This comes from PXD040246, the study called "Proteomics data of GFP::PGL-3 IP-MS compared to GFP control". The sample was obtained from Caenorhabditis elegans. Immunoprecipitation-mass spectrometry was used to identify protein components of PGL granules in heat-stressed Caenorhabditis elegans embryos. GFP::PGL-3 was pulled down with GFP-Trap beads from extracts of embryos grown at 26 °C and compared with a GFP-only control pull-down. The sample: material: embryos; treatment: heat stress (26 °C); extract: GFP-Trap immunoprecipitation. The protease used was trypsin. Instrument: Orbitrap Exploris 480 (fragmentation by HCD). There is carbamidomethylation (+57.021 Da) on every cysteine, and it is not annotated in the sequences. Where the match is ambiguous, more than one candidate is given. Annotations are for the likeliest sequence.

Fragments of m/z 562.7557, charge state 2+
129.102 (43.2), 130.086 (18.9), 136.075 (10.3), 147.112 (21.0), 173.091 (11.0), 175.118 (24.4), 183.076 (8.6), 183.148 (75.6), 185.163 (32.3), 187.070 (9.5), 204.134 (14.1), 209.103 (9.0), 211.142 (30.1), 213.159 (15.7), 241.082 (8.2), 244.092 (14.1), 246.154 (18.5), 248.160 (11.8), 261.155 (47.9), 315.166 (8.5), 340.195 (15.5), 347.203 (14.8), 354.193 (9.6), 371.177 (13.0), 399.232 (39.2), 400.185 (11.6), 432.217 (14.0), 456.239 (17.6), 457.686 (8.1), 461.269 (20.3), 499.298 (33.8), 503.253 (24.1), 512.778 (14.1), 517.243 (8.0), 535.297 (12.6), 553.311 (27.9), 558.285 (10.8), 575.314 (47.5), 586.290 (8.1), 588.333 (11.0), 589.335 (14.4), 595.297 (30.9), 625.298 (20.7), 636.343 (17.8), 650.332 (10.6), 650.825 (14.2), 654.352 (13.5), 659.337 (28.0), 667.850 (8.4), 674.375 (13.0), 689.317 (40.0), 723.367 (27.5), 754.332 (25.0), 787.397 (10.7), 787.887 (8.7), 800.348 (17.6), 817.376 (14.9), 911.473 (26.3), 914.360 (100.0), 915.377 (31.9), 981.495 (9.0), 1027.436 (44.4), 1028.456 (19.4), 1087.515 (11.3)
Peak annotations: y1 at 175.118, y2 at 246.154, y3 at 347.203, y5 at 625.298, y6 at 754.332, y7 at 914.360, y7++ at 457.686, y8 at 1027.436, b2 at 211.142, b3 at 371.177, a2 at 183.148, Imm-Y at 136.075
First choice: PLCEYDTAR 99%
Cleavages seen: 7 of 8
Measured neutral mass: 1123.497 Da
Order not fixed by the main ion series: Y5-D6